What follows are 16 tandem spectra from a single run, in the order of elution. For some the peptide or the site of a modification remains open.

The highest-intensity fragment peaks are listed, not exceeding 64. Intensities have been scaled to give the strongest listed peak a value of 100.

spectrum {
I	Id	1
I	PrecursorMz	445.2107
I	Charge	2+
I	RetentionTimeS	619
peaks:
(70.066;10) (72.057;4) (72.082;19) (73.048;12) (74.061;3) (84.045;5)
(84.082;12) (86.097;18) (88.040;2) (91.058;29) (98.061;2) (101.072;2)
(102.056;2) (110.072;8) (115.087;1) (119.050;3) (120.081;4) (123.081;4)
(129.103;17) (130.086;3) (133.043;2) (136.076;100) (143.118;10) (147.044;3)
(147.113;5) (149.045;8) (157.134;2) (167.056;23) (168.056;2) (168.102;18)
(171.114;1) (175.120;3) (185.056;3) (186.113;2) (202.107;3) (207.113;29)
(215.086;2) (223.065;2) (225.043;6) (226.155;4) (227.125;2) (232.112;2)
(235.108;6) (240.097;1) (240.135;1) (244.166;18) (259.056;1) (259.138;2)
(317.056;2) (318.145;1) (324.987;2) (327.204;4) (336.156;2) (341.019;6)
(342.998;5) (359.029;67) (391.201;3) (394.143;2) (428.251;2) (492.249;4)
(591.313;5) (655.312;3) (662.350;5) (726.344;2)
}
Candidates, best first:
#1 YAYTM(ox)PK - high, 95%
Chemical formula: C41H60N8O12S; Monoisotopic mass: 888.4051 Da; Matched intensity: 44%; Taxon: Nitrospira moscoviensis; Termini: one end was not made by the enzyme
Identified fragments: 147.113 y1 +K; 244.166 y2 +P; 391.201 y3 +M(ox); 492.249 y4 +T; 655.312 y5 +Y; 726.344 y6 +A; 235.108 b2 +YA; 129.103 y1-H2O; 130.086 y1-NH3; 226.155 y2-H2O; 327.204 y3-CH4SO; 428.251 y4-CH4SO; 591.313 y5-CH4SO; 662.350 y6-CH4SO; 207.113 a2; 318.145 int AYT-H2O; 336.156 int AYT; 70.066 Imm-P; 74.061 Imm-T; 84.082 Imm-K-NH3; 136.076 Imm-Y

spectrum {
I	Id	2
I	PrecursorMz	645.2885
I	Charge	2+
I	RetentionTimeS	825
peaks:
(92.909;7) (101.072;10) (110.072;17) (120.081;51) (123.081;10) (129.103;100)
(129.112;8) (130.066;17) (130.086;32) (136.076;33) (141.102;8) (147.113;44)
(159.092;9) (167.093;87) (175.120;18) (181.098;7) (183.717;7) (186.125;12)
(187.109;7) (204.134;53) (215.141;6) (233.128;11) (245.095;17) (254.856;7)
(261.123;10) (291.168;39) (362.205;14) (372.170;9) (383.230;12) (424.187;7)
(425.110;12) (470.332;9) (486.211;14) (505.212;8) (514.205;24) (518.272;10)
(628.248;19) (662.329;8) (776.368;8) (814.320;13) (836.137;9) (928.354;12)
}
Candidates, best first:
#1 (cam)-DGFHNWNASGK - low, 40%
#2 DGFH(cam)NWNASGK - very low, 25%
#3 D(cam)GFHNWNASGK - very low, 5%
#4 other - very low, 30%
Same sequence; the site is what is uncertain.
Identified fragments (first sequence): 147.113 y1 +K; 204.134 y2 +G; 291.168 y3 +S; 362.205 y4 +A; 662.329 y6 +WN; 776.368 y7 +N; 514.205 b4; 628.248 b5 +N; 814.320 b6 +W; 928.354 b7 +N; 129.103 y1-H2O; 130.086 y1-NH3; 186.125 y2-H2O; 187.109 y2-NH3; 486.211 a4; 372.170 int WNA; 110.072 Imm-H; 120.081 Imm-F; 159.092 Imm-W

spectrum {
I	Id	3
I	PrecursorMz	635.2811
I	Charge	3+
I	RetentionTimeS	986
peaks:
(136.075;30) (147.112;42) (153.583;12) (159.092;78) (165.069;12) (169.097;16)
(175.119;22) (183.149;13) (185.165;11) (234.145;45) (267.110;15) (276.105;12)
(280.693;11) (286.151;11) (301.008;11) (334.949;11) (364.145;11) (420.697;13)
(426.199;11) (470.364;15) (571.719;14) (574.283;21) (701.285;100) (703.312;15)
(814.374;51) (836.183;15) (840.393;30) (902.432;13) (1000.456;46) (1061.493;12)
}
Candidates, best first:
#1 (fo)-TREGNDLWHEM(ox)QESK - low, 40%
#2 other - low, 60%
Identified fragments: 147.112 y1 +K; 234.145 y2 +S; 286.151 b2 +(fo)-TR; 701.285 b6; 814.374 b7 +L; 1000.456 b8 +W; 574.283 y5-CH4SO; 267.110 int HE; 159.092 Imm-W

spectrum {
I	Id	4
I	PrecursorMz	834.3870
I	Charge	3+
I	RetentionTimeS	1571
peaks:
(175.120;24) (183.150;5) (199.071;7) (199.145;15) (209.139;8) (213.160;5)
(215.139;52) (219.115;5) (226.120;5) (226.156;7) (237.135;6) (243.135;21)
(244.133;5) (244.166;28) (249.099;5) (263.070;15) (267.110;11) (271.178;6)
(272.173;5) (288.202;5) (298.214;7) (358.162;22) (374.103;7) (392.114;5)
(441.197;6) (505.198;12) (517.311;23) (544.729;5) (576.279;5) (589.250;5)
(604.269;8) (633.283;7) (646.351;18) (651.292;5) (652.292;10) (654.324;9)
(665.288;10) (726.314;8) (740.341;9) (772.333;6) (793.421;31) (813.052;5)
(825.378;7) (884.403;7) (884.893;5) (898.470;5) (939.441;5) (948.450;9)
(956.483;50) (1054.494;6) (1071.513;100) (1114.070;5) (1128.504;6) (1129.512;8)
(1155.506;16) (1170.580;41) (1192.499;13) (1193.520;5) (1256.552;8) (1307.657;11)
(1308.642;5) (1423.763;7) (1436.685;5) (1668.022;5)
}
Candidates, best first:
#1 LEDM(ox)VKDSEEHVDYFETQLR selected as M+2 - very high, 99%
Chemical formula: C107H163N27O40S; Monoisotopic mass: 2498.1271 Da; Matched intensity: 71%; Taxon: Nitrospira moscoviensis
Identified fragments: 175.120 y1 +R; 288.202 y2 +L; 517.311 y4 +TQ; 646.351 y5 +E; 793.421 y6 +F; 956.483 y7 +Y; 1071.513 y8 +D; 1170.580 y9 +V; 654.324 y10^2 +H; 1436.685 y11 +E; 884.403 y14^2 +DSE; 948.450 y15^2 +K; 1193.520 y19^2; 243.135 b2 +LE; 358.162 b3 +D; 505.198 b4 +M(ox); 604.269 b5 +V; 1192.499 b10; 665.288 b11^2 +H; 772.333 b13^2 +VD; 271.178 y2-NH3; 1054.494 y8-NH3; 441.197 b4-CH4SO; 1128.504 b10-CH4SO; 215.139 a2; 209.139 int HV-CO; 237.135 int HV; 249.099 int EH-H2O; 263.070 int DM(ox); 267.110 int EH; 374.103 int EDM(ox)-H2O; 392.114 int EDM(ox); 1129.512 b10-CH4SO 13C

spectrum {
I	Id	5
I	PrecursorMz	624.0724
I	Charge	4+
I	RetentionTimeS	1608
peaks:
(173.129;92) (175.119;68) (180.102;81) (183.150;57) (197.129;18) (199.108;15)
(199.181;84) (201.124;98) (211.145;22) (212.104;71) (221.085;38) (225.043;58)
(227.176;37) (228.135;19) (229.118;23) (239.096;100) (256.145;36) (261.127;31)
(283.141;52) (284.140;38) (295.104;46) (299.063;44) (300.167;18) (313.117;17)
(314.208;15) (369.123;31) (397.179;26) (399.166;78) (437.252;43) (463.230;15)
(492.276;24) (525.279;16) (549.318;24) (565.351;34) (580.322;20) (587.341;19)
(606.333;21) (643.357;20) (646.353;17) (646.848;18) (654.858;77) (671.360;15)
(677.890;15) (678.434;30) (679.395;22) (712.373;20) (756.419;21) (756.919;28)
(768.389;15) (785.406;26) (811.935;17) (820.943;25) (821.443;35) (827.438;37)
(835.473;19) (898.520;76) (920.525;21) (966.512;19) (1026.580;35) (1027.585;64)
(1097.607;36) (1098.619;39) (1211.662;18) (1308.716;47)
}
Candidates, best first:
#1 LM(ox)KPNANPWDPNAQGYLKYVR selected as M+2 - very high, 99%
Chemical formula: C113H171N31O31S; Monoisotopic mass: 2490.2478 Da; Matched intensity: 37%; Taxon: Nitrospira moscoviensis
Identified fragments: 175.119 y1 +R; 437.252 y3 +YV; 565.351 y4 +K; 678.434 y5 +L; 898.520 y7 +GY; 1026.580 y8 +Q; 1097.607 y9 +A; 549.318 y9^2; 1211.662 y10 +N; 606.333 y10^2; 1308.716 y11 +P; 654.858 y11^2; 712.373 y12^2 +D; 261.127 b2 +LM(ox); 671.360 b6; 785.406 b7 +N; 646.353 y11-NH3^2; 197.129 b2-CH4SO; 283.141 int PNA; 399.166 int PWD; 1027.585 y8 13C; 1098.619 y9 13C

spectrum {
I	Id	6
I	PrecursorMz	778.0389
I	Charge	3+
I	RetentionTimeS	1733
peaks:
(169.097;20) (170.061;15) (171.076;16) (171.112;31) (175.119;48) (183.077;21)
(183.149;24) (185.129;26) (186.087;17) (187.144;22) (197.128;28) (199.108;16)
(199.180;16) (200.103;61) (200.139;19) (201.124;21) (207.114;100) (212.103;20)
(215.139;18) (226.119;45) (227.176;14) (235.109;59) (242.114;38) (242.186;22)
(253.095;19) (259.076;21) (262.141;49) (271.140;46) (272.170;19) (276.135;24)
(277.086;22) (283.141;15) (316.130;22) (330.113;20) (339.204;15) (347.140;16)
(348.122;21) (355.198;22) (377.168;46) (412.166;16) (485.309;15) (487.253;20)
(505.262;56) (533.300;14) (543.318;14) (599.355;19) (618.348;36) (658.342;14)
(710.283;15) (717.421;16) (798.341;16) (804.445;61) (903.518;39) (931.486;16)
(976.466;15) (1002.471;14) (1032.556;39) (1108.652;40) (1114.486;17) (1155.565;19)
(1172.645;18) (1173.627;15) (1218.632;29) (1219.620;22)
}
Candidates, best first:
#1 YAEM(ox)AQQFQWEVSVIKDDK selected as M+1 - high, 95%
Chemical formula: C104H155N25O34S; Monoisotopic mass: 2330.0889 Da; Matched intensity: 37%; Taxon: Nitrospira moscoviensis
Identified fragments: 262.141 y2 +DK; 377.168 y3 +D; 505.262 y4 +K; 618.348 y5 +I; 717.421 y6 +V; 804.445 y7 +S; 903.518 y8 +V; 1032.556 y9 +E; 1218.632 y10 +W; 235.109 b2 +YA; 710.283 b6; 487.253 y4-H2O; 207.114 a2; 330.113 int AEM(ox)-H2O; 347.140 int M(ox)AQ; 348.122 int AEM(ox)

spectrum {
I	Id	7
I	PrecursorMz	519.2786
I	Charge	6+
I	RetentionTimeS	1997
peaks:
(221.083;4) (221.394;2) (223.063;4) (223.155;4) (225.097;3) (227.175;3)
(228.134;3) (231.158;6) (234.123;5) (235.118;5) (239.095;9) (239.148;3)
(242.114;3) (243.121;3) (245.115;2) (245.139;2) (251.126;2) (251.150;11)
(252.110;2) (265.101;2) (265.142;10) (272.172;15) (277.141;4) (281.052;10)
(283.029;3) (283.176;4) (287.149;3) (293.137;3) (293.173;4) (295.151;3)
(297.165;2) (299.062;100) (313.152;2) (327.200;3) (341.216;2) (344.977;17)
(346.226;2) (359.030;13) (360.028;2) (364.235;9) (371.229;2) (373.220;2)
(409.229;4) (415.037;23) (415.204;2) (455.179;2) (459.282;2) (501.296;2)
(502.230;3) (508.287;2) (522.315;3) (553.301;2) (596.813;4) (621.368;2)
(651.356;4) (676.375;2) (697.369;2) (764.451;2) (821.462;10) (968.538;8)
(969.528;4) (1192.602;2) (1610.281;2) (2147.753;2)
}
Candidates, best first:
#1 LLHPSQYEWTHNLLIASHFGLELHPR selected as M+2 - high, 85%
#2 other - very low, 15%
Chemical formula: C145H214N40O37; Monoisotopic mass: 3107.6094 Da; Matched intensity: 19%; Taxon: Nitrospira moscoviensis
Identified fragments: 272.172 y2 +PR; 409.229 y3 +H; 522.315 y4 +L; 651.356 y5 +E; 764.451 y6 +L; 821.462 y7 +G; 968.538 y8 +F; 553.301 y9^2 +H; 1192.602 y10 +S; 596.813 y10^2; 227.175 b2 +LL; 364.235 b3 +H; 676.375 b6 +PSQ; 969.528 y17-NH3^2; 346.226 b3-H2O

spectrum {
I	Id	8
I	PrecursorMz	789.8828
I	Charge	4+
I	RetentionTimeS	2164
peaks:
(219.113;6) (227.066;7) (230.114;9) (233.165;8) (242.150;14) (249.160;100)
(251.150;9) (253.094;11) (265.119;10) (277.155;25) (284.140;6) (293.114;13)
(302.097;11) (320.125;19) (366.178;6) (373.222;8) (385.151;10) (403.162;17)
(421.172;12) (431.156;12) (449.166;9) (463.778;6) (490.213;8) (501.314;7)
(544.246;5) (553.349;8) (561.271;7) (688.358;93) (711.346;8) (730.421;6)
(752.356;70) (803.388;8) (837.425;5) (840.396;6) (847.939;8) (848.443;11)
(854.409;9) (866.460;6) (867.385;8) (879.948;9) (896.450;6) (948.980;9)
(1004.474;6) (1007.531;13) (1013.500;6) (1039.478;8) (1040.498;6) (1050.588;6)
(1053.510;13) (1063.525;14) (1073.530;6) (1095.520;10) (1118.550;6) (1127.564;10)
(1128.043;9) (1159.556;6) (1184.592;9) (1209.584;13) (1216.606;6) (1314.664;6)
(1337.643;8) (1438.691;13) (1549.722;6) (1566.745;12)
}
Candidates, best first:
#1 LYEDGFIQTQSDGLSRLDIHDPWFM(ox)R selected as M+1 - low, 60%
#2 other - low, 40%
Identified fragments: 752.356 y5; 867.385 y6 +D; 879.948 y14^2; 1095.520 y18^2; 1159.556 y19^2 +Q; 277.155 b2 +LY; 688.358 y5-CH4SO; 803.388 y6-CH4SO; 847.939 y14-CH4SO^2; 1063.525 y18-CH4SO^2; 1127.564 y19-CH4SO^2; 1549.722 b14-H2O; 249.160 a2; 302.097 int EDG; 320.125 int DGF; 366.178 int DIH; 449.166 int EDGF; 848.443 y14-CH4SO^2 13C

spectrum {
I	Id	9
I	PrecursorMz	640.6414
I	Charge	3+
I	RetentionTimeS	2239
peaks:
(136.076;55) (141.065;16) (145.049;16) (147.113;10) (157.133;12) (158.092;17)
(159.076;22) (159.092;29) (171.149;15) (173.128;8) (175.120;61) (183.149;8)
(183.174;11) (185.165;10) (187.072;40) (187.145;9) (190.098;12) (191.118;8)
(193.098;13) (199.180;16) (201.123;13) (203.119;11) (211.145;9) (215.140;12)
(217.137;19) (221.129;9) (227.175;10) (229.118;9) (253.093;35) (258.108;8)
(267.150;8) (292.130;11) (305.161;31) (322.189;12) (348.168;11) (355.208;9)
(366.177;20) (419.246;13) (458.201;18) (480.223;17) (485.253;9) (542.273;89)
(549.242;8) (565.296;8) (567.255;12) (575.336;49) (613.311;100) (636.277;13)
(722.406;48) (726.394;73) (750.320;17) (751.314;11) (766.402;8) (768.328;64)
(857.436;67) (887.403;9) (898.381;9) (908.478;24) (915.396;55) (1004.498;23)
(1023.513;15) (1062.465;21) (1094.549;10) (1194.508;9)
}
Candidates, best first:
#1 HDINSSNFFMLAGYFR selected as M+1 - very high, 99%
Chemical formula: C88H123N23O24S; Monoisotopic mass: 1917.8832 Da; Matched intensity: 61%; Taxon: Nitrospira moscoviensis
Identified fragments: 175.120 y1 +R; 322.189 y2 +F; 485.253 y3 +Y; 542.273 y4 +G; 613.311 y5 +A; 726.394 y6 +L; 857.436 y7 +M; 1004.498 y8 +F; 253.093 b2 +HD; 366.177 b3 +I; 480.223 b4 +N; 567.255 b5 +S; 768.328 b7 +SN; 915.396 b8 +F; 458.201 b8^2; 1062.465 b9 +F; 158.092 y1-NH3; 305.161 y2-NH3; 348.168 b3-H2O; 549.242 b5-H2O; 636.277 b6-H2O; 750.320 b7-H2O; 887.403 a8; 201.123 int DI-CO; 229.118 int DI; 292.130 int AGY; 136.076 Imm-Y

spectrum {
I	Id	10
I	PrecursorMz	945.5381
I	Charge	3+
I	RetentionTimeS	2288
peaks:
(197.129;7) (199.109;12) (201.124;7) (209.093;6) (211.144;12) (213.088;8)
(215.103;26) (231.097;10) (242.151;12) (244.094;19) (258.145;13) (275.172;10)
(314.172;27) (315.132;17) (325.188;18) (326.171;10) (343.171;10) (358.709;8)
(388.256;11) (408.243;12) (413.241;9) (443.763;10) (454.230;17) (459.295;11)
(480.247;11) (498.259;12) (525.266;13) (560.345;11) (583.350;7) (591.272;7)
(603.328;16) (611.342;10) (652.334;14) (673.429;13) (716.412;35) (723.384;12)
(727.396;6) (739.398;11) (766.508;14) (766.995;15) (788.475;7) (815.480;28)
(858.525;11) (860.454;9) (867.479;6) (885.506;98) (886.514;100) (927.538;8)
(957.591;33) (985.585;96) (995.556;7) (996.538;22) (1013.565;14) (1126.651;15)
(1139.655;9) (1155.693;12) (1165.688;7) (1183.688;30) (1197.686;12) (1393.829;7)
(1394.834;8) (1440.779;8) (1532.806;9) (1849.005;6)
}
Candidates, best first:
#1 RADFIIVAVPTPINEALQPDLTALQK selected as M+1 - very high, 99%
Chemical formula: C129H213N33O38; Monoisotopic mass: 2832.5749 Da; Matched intensity: 82%; Taxon: Nitrospira moscoviensis
Identified fragments: 275.172 y2 +QK; 388.256 y3 +L; 459.295 y4 +A; 560.345 y5 +T; 673.429 y6 +L; 885.506 y8 +PD; 1013.565 y9 +Q; 1126.651 y10 +L; 1197.686 y11 +A; 1440.779 y13 +NE; 1849.005 y17; 343.171 b3 +RAD; 603.328 b5 +FI; 716.412 b6 +I; 358.709 b6^2; 815.480 b7 +V; 408.243 b7^2; 886.514 b8 +A; 443.763 b8^2; 985.585 b9 +V; 1183.688 b11 +PT; 1393.829 b13 +PI; 258.145 y2-NH3; 995.556 y9-H2O; 996.538 y9-NH3; 1165.688 b11-H2O; 858.525 a8; 957.591 a9; 1155.693 a11; 197.129 int VP; 199.109 int PT; 211.144 int PI; 213.088 int PD; 242.151 int LQ; 244.094 int NE; 314.172 int EAL; 315.132 int NEA; 325.188 int PIN; 326.171 int PDL; 454.230 int PINE; 498.259 int PDLTA; 525.266 int PINEA; 611.342 int PDLTAL; 652.334 int PTPINE; 1394.834 b13 13C

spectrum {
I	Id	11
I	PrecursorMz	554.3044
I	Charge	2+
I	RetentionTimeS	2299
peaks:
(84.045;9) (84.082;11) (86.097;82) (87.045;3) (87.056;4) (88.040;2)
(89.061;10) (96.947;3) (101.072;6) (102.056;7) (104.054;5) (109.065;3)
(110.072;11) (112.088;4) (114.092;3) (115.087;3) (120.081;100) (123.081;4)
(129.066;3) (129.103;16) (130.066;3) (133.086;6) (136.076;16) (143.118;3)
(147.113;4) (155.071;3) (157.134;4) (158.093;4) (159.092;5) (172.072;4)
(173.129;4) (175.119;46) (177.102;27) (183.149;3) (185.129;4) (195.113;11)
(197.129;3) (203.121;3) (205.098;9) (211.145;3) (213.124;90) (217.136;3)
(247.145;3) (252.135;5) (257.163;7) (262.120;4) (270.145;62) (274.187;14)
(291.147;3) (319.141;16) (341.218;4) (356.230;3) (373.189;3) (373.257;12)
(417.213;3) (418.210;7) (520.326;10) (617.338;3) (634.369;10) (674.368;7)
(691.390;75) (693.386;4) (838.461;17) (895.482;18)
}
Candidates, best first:
#1 (fo)-IAGFGNFVVR - high, 85%
#2 other - very low, 15%
Chemical formula: C52H78N14O13; Monoisotopic mass: 1106.5873 Da; Matched intensity: 81%; Taxon: Nitrospira moscoviensis
Identified fragments: 175.119 y1 +R; 274.187 y2 +V; 373.257 y3 +V; 520.326 y4 +F; 634.369 y5 +N; 691.390 y6 +G; 838.461 y7 +F; 895.482 y8 +G; 213.124 b2 +(fo)-IA; 270.145 b3 +G; 417.213 b4 +F; 158.093 y1-NH3; 257.163 y2-NH3; 356.230 y3-NH3; 617.338 y5-NH3; 674.368 y6-NH3; 195.113 b2-H2O; 252.135 b3-H2O; 114.092 a1; 185.129 a2; 101.072 int AG-CO; 129.066 int AG; 172.072 int GN; 177.102 int GF-CO; 205.098 int GF; 247.145 int FV; 262.120 int NF; 319.141 int FGN; 418.210 int GNFV; 86.097 Imm-L/I; 87.056 Imm-N; 112.088 Imm-R-NH3; 120.081 Imm-F

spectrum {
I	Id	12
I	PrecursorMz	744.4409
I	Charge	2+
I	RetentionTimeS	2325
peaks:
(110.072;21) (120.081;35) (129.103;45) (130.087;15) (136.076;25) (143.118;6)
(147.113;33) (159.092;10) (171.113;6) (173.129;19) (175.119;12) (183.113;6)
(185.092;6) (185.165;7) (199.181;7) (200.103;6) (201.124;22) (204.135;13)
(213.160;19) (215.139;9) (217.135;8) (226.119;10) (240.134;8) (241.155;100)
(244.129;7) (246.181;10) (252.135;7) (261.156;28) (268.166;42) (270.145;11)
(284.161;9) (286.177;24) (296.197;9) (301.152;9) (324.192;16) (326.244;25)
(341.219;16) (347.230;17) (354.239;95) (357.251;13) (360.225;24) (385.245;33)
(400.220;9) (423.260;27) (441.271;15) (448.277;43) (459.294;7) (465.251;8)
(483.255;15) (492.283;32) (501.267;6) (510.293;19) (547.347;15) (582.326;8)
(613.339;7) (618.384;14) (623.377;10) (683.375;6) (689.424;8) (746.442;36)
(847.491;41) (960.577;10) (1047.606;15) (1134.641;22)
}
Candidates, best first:
#1 (fo)-VLLSSLTGAAVTTVK - high, 90%
Chemical formula: C66H118N16O22; Monoisotopic mass: 1486.8607 Da; Matched intensity: 59%; Taxon: Nitrospira moscoviensis
Identified fragments: 147.113 y1 +K; 246.181 y2 +V; 347.230 y3 +T; 448.277 y4 +T; 547.347 y5 +V; 618.384 y6 +A; 689.424 y7 +A; 746.442 y8 +G; 847.491 y9 +T; 960.577 y10 +L; 1047.606 y11 +S; 1134.641 y12 +S; 241.155 b2 +(fo)-VL; 354.239 b3 +L; 441.271 b4 +S; 129.103 y1-H2O; 130.087 y1-NH3; 423.260 b4-H2O; 510.293 b5-H2O; 623.377 b6-H2O; 213.160 a2; 326.244 a3; 143.118 int AV-CO; 171.113 int AV; 173.129 int LS-CO; 183.113 int LS-H2O; 200.103 int GAA; 201.124 int LS; 215.139 int LT; 301.152 int TGAA

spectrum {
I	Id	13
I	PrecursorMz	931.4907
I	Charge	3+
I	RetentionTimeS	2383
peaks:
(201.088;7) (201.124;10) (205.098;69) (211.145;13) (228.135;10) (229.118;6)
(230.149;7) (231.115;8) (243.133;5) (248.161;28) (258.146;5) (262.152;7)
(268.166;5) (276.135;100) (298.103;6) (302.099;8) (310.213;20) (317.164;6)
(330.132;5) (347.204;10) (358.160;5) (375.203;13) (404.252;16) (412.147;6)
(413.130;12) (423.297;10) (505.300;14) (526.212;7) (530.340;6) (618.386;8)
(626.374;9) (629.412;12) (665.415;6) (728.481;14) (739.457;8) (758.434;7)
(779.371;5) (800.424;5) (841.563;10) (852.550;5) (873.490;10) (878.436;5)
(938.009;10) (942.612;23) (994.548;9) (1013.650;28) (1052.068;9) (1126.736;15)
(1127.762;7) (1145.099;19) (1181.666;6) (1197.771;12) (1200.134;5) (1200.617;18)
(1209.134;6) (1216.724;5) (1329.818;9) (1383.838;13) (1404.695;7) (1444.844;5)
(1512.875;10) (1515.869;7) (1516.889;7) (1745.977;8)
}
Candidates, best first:
#1 GFAVQGEDLETEADLTLREVLTGVTK selected as M+1 - very high, 99%
Chemical formula: C121H199N31O44; Monoisotopic mass: 2790.4287 Da; Matched intensity: 58%; Taxon: Nitrospira moscoviensis
Identified fragments: 248.161 y2 +TK; 404.252 y4 +GV; 505.300 y5 +T; 618.386 y6 +L; 1216.724 y11; 1329.818 y12 +L; 665.415 y12^2; 1444.844 y13 +D; 1515.869 y14 +A; 758.434 y14^2; 1745.977 y16 +TE; 873.490 y16^2; 938.009 y17^2 +E; 994.548 y18^2 +L; 1052.068 y19^2 +D; 1145.099 y21^2 +GE; 1209.134 y22^2 +Q; 205.098 b2 +GF; 276.135 b3 +A; 375.203 b4 +V; 230.149 y2-H2O; 1200.134 y22-H2O^2; 1200.617 y22-NH3^2; 201.088 int EA; 201.124 int VT; 228.135 int VQ; 229.118 int DL; 243.133 int LE; 258.146 int TGV; 302.099 int GED; 358.160 int EDL

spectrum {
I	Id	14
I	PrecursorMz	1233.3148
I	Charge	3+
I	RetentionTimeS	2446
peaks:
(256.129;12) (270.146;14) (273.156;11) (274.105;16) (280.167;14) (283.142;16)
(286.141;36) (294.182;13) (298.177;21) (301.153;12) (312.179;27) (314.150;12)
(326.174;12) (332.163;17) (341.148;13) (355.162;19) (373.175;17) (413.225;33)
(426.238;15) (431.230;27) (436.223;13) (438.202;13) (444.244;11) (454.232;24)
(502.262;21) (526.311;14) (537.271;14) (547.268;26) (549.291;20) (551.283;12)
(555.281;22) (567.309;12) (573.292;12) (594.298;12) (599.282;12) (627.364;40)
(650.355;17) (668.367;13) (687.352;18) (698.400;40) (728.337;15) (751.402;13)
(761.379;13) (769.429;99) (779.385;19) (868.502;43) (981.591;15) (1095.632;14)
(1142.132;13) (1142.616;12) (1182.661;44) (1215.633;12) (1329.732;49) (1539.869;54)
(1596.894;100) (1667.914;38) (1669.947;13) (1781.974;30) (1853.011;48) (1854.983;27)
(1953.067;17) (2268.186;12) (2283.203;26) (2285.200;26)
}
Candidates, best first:
#1 GLDSVTLTYSGGVYPSFVANAGPIFSNLVAATLTHR selected as M+2 - very high, 99%
Chemical formula: C168H259N43O51; Monoisotopic mass: 3694.8995 Da; Matched intensity: 65%; Taxon: Nitrospira moscoviensis
Identified fragments: 312.179 y2 +HR; 413.225 y3 +T; 526.311 y4 +L; 627.364 y5 +T; 698.400 y6 +A; 769.429 y7 +A; 868.502 y8 +V; 981.591 y9 +L; 1095.632 y10 +N; 1182.661 y11 +S; 1329.732 y12 +F; 1539.869 y14 +PI; 1596.894 y15 +G; 1667.914 y16 +A; 1781.974 y17 +N; 1853.011 y18 +A; 2283.203 y22; 1142.132 y22^2; 286.141 b3 +GLD; 373.175 b4 +S; 573.292 b6 +VT; 426.238 y8-NH3^2; 355.162 b4-H2O; 454.232 b5-H2O; 555.281 b6-H2O; 668.367 b7-H2O; 301.153 int SGGV; 314.150 int PSF-H2O; 332.163 int PSF; 431.230 int PSFV

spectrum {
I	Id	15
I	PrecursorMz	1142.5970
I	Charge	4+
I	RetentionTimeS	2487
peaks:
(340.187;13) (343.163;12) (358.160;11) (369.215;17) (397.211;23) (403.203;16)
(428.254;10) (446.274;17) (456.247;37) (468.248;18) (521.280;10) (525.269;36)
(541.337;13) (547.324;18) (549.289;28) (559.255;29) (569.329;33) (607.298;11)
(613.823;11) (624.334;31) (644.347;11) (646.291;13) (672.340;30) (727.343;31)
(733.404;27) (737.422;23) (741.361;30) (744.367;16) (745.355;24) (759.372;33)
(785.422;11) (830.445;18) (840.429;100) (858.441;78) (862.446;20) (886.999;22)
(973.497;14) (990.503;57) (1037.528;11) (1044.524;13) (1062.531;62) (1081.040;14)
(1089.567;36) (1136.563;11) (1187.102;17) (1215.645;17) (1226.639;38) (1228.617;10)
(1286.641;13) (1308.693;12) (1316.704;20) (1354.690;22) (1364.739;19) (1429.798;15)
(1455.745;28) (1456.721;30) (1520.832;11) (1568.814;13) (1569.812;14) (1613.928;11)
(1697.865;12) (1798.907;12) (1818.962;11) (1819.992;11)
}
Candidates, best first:
#1 AIGPEILEDLVRLEGVNLAQM(ox)QSQFTELTQHVQEWTSLAR selected as M+1 - moderate, 65%
#2 AIGPEILEDLVRLEGVN(deam)LAQM(ox)QSQFTELTQHVQEWTSLAR - very low, 25%
#3 other - very low, 10%
Either deamidation, or the instrument picked a heavier isotope.
Taxon: Nitrospira moscoviensis
Identified fragments (first sequence): 446.274 y4; 547.324 y5 +T; 733.404 y6 +W; 862.446 y7 +E; 990.503 y8 +Q; 1089.567 y9 +V; 1226.639 y10 +H; 613.823 y10^2; 1354.690 y11 +Q; 1455.745 y12 +T; 1568.814 y13 +L; 1697.865 y14 +E; 1798.907 y15 +T; 973.497 y16^2 +F; 1037.528 y17^2 +Q; 1081.040 y18^2 +S; 468.248 b5; 840.429 y14-H2O^2; 1136.563 y19-NH3^2; 340.187 int PEI; 358.160 int LED; 397.211 int IGPE; 1569.812 y13 13C

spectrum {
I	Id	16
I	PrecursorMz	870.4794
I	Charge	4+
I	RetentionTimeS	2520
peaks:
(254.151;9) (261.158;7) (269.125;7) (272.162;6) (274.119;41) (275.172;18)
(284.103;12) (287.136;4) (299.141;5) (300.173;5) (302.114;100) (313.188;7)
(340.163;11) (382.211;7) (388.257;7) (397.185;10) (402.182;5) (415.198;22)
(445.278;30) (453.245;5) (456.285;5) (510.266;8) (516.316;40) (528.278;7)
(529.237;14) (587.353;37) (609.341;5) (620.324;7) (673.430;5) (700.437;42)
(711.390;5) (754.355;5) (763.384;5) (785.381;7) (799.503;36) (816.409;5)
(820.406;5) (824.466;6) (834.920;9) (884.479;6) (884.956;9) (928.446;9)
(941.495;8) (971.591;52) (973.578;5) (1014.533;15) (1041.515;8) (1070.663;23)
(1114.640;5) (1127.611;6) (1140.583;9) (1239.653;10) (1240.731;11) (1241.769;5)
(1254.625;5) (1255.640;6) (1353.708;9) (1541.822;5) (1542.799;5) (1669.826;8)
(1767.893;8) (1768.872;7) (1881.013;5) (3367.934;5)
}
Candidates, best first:
#1 DWINPQPDGRYNIVVIGAGTAGLVTAVIAAGLGAK selected as M+1 - high, 90%
Chemical formula: C157H253N43O46; Monoisotopic mass: 3476.8780 Da; Matched intensity: 69%; Taxon: Nitrospira moscoviensis
Identified fragments: 275.172 y3 +GAK; 388.257 y4 +L; 445.278 y5 +G; 516.316 y6 +A; 587.353 y7 +A; 700.437 y8 +I; 799.503 y9 +V; 971.591 y11 +TA; 1070.663 y12 +V; 302.114 b2 +DW; 415.198 b3 +I; 529.237 b4 +N; 754.355 b6 +PQ; 785.381 b13^2; 834.920 b14^2 +V; 1767.893 b15 +V; 284.103 b2-H2O; 397.185 b3-H2O; 274.119 a2; 254.151 int VTA-H2O; 272.162 int VTA; 287.136 int GAGT; 300.173 int WI; 313.188 int IAAG; 340.163 int NPQ; 453.245 int INPQ

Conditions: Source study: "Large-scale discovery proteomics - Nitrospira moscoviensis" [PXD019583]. Source organism: Nitrospira moscoviensis. The proteins were cleaved with trypsin. MS/MS acquired on Q Exactive.